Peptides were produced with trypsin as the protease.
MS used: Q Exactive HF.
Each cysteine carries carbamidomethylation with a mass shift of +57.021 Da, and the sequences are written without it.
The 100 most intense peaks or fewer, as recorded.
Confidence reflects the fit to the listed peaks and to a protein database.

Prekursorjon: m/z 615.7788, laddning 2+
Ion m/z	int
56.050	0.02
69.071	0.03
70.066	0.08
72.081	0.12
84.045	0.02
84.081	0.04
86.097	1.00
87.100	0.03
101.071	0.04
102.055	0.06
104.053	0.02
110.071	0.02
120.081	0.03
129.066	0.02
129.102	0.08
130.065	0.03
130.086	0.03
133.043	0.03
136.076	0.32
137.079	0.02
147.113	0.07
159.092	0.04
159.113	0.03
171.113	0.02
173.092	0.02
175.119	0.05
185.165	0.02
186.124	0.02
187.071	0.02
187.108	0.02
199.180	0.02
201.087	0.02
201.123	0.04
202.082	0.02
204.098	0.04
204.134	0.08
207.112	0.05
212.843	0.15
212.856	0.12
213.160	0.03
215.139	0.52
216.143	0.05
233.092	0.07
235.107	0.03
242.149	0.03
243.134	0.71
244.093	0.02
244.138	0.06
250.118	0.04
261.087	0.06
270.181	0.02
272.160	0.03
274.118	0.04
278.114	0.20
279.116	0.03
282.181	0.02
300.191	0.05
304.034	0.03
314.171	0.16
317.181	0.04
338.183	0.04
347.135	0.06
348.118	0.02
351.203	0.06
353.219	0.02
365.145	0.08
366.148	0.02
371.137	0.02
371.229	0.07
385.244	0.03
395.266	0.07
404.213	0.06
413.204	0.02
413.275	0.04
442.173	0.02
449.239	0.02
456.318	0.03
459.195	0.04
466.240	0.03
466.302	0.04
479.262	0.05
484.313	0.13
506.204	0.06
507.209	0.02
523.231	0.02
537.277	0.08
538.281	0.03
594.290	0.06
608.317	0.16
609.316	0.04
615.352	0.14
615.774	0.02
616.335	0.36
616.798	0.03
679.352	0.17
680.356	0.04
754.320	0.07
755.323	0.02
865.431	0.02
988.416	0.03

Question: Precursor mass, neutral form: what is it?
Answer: Mass (neutral) 1229.543 Da, computed as (m/z − 1.00728) × 2.

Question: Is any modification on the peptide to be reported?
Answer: No.

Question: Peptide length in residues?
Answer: Residues: 10.

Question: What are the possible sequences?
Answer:
- IEAYCDQFGK [0.99]

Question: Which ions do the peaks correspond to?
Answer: 84.05 imm(E-H2O); 84.08 imm(K-NH3); 86.10 imm(L/I); 87.10 imm(L/I) isotope; 101.07 imm(Q); 102.06 imm(E); 120.08 imm(F); 129.10 y1-H2O; 130.09 y1-NH3; 133.04 imm(C(cam)); 136.08 imm(Y); 137.08 imm(Y) isotope; 147.11 y1; 173.09 internal EA-CO; 186.12 y2-H2O; 187.11 y2-NH3; 201.09 internal EA; 204.13 y2; 207.11 internal AY-CO; 215.14 a2; 216.14 a2 isotope; 235.11 internal AY; 243.13 b2; 244.09 internal DQ; 244.14 b2 isotope; 314.17 b3; 351.20 y3; 459.20 y7++; 479.26 y4; 594.29 y5; 615.77 parent++; 754.32 y6; 755.32 y6 isotope; 988.42 y8
Further peaks fit a co-eluting peptide: YNSWAAAQYR, charge 2, m/z 615.29; its peaks: 175.12 y1; 278.11 b2; 338.18 y2; 365.15 b3; 466.24 y3; 537.28 y4; 608.32 y5; 679.35 y6; 865.43 y7